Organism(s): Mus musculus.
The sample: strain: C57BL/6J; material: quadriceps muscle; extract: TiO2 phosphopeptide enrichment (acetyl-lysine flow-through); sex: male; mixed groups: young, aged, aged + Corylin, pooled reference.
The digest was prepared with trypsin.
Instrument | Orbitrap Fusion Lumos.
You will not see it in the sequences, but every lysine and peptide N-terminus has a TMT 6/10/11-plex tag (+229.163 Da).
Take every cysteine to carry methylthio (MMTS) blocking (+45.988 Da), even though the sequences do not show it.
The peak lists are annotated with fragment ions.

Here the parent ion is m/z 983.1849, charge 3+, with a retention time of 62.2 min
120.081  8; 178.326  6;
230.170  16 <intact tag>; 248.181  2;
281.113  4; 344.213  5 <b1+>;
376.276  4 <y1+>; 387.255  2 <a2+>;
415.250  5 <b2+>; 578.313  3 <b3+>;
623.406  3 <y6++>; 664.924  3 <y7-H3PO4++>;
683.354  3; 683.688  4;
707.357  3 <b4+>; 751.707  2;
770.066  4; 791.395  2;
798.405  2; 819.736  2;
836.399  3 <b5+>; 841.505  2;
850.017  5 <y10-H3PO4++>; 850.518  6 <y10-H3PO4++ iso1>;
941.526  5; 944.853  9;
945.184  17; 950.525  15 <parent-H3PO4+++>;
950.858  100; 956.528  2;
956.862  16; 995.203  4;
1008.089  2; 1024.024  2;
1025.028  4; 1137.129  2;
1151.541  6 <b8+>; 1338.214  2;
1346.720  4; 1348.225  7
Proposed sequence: NAYEESLDQLET(ph)LKRENK
Posterior probability: 99%
Alternative assignments: nothing close
Modified residues: phosphorylation on T12; Monoisotopic mass: 2946.5308 Da; Precursor error: +0.7 ppm; Share of listed intensity explained: 27%; Cleavages seen: 8 of 17; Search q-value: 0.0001